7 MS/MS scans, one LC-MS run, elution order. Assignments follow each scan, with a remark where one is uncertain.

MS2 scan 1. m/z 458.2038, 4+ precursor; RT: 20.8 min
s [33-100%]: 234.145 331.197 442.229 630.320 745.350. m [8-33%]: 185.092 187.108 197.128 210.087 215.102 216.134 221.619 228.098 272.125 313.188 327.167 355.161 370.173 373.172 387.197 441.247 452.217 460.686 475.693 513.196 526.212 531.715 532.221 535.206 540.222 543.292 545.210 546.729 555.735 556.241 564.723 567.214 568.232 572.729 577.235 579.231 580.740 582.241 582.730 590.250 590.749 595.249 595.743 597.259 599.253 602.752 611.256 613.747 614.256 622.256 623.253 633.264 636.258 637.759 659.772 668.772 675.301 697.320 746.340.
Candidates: {"VDGTPVTQGM(+15.99)ETTQPSK and a calcium ion in place of two protons (+37.947 Da), position not fixed by the fragments": "low, 40%"}
Annotation: 187.108 a2; 215.102 b2; 216.134 y2-H2O; 221.619 y4-NH3++; 234.145 y2; 272.125 b3; 313.188 y3-H2O; 327.167 internal-TQP; 331.197 y3; 355.161 b4-H2O; 373.172 b4; 441.247 y4-H2O; 442.229 y4-NH3; 452.217 b5-H2O; 622.256 y11-H2O++

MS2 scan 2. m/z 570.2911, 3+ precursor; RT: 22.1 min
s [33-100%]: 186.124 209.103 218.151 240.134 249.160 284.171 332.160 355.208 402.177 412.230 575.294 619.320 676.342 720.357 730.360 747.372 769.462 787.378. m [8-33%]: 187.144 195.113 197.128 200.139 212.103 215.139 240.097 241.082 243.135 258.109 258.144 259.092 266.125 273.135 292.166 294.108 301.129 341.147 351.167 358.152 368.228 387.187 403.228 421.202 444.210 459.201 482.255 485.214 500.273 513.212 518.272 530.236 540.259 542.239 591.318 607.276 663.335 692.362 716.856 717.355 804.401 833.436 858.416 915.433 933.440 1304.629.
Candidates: {"LYKEELEQTYH(+57.02)AK": "low, 50%", "LYK(+57.02)EELEQTYHAK": "very low, 10%", "LYKE(+57.02)ELEQTYHAK": "very low, 5%"}
Annotation under the best match: 200.139 y2-H2O; 218.151 y2; 249.160 a2; 387.187 internal-KEE; 412.230 y3; 459.201 internal-TYH(+57.02); 500.273 internal-KEEL; 530.236 internal-TYH(+57.02)A; 575.294 y4; 663.335 b5; 676.342 y5; 716.856 y11++; 717.355 y11++ isotope; 787.378 y6-NH3; 804.401 y6; 915.433 y7-H2O; 933.440 y7

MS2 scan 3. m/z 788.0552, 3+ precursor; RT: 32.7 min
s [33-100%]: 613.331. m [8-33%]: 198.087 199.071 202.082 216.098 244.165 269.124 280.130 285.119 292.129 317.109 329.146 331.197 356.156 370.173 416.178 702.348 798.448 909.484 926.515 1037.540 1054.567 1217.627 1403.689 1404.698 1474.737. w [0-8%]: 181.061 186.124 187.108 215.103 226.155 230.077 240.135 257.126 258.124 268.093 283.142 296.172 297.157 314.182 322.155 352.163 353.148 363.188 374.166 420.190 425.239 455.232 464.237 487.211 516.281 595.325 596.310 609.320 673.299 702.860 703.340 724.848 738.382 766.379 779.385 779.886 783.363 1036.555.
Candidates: {"ASQSVSNDVAWYQQK(+57.02)PGQSPK": "high, 90%"}
PTMs: carbamidomethylation on K15
Calculated mass: 2361.1349 Da
Error: +3.7 ppm
Annotation: 187.108 internal-SV; 198.087 internal-SQ-H2O; 202.082 internal-SN; 215.103 internal-DV; 216.098 internal-SQ; 226.155 y2-H2O; 230.077 internal-ND; 244.165 y2; 257.126 internal-QQ; 258.124 internal-AW; 269.124 b3-H2O; 283.142 internal-PGQ; 292.129 internal-YQ; 314.182 internal-QK(+57.02); 317.109 internal-SND; 329.146 internal-NDV; 331.197 y3; 356.156 b4-H2O; 370.173 internal-PGQS; 374.166 b4; 416.178 internal-VSND; 420.190 internal-YQQ; 455.232 b5-H2O; 516.281 y5; 595.325 y6-H2O; 596.310 y6-NH3; 609.320 y10++; 613.331 y6; 702.348 y11++; 798.448 y7; 909.484 y8-NH3; 926.515 y8; 1036.555 y9-H2O; 1037.540 y9-NH3; 1054.567 y9; 1217.627 y10; 1403.689 y11; 1404.698 y11 isotope; 1474.737 y12

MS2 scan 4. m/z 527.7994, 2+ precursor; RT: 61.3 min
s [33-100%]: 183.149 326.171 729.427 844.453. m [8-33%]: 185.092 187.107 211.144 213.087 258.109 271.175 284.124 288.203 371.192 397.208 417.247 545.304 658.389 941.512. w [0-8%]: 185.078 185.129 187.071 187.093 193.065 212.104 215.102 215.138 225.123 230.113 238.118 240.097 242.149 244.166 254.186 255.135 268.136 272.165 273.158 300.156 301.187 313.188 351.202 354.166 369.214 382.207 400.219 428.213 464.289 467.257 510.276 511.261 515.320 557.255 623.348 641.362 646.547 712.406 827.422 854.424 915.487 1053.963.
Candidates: {"(+26.02)-LADALQELR": "high, 90%"}
PTMs: an acetaldehyde adduct on the N-terminus
Calculated mass: 1053.5819 Da
Error: +2.3 ppm
Annotation: 183.149 a2; 185.129 internal-AL; 187.071 internal-AD; 211.144 b2; 230.113 internal-QE-CO; 240.097 internal-QE-H2O; 242.149 internal-LQ; 258.109 internal-QE; 271.175 y2-NH3; 273.158 y4++; 288.203 y2; 300.156 internal-DAL; 313.188 internal-ALQ; 326.171 b3; 369.214 a4; 371.192 internal-LQE; 397.208 b4; 400.219 y3-NH3; 417.247 y3; 428.213 internal-DALQ; 545.304 y4; 641.362 y5-NH3; 658.389 y5; 712.406 y6-NH3; 729.427 y6; 827.422 y7-NH3; 844.453 y7; 915.487 y8

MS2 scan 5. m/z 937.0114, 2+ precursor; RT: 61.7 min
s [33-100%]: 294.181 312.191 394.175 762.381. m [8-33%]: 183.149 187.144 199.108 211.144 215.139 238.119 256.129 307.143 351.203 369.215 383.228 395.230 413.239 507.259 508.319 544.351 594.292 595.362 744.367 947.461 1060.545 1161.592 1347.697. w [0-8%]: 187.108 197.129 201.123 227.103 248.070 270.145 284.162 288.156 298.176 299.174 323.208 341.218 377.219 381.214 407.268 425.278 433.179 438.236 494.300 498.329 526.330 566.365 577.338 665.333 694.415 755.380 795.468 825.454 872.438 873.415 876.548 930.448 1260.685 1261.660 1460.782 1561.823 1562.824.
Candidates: {"TPLTLSVTIGQPASISC(+57.02)K": "very high, 99%"}
PTMs: carbamidomethylation on C17
Calculated mass: 1872.0026 Da
Error: +3.0 ppm
Annotation: 183.149 internal-PL-CO; 187.108 internal-SV; 187.144 internal-LT-CO; 197.129 internal-LT-H2O; 199.108 b2; 201.123 internal-LS; 211.144 internal-PL; 215.139 internal-LT; 238.119 internal-PAS-H2O; 248.070 internal-SC(+57.02); 256.129 internal-PAS; 270.145 internal-SVT-H2O; 288.156 internal-SVT; 294.181 b3-H2O; 299.174 internal-IGQ; 307.143 y2; 312.191 b3; 369.215 internal-PASI; 394.175 y3; 395.230 b4-H2O; 413.239 b4; 425.278 internal-PLTL; 507.259 y4; 594.292 y5; 665.333 y6; 694.415 b7-H2O; 744.367 y7-H2O; 762.381 y7; 795.468 b8-H2O; 872.438 y8-H2O; 873.415 y8-NH3; 947.461 y9; 1060.545 y10; 1161.592 y11; 1347.697 y13; 1460.782 y14; 1561.823 y15; 1562.824 y15 isotope

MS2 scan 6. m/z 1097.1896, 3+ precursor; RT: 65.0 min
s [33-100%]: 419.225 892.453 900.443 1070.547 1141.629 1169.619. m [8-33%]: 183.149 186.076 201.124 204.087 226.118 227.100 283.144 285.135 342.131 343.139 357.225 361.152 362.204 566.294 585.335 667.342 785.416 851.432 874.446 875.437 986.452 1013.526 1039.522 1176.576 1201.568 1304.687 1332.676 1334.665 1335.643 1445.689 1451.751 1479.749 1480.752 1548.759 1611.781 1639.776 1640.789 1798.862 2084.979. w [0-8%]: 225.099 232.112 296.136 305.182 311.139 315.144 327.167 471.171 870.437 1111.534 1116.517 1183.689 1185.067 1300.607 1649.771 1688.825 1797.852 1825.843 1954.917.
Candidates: {"ISRMEAEDLGIYFC(+57.02)SQTTHVPWTFGGGTK at M+1": "high, 85%"}
PTMs: carbamidomethylation on C14
Calculated mass: 3287.5380 Da
Annotation: 201.124 b2; 305.182 y3; 357.225 b3; 362.204 y4; 419.225 y5; 566.294 y6; 667.342 y7

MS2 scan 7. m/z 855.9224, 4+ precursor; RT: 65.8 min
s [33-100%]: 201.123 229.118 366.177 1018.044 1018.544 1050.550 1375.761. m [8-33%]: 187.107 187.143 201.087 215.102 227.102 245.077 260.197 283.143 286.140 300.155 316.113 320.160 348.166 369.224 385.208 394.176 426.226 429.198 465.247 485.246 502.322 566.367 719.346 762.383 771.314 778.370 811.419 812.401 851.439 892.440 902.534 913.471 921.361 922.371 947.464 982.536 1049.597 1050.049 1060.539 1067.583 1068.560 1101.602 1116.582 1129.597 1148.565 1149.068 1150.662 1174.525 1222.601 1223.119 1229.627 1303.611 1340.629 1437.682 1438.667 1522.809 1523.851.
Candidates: {"VEAEDLGVYYC(+57.02)FQASHFPRTFGGGTKLEIK at M+1": "moderate, 70%", "VEAEDLGVYYC(+57.02)FQ(+0.98)ASHFPRTFGGGTKLEIK": "very low, 20%"}
Annotation under the best match: 201.123 a2; 229.118 b2; 260.197 y2; 286.140 internal-DLG; 300.155 b3; 316.113 internal-AED; 320.160 internal-GVY; 385.208 internal-DLGV; 429.198 b4; 502.322 y4; 902.534 y9; 1049.597 y10; 1222.601 y21++

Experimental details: Proteolytic enzyme: trypsin. Instrument: Q Exactive, HCD.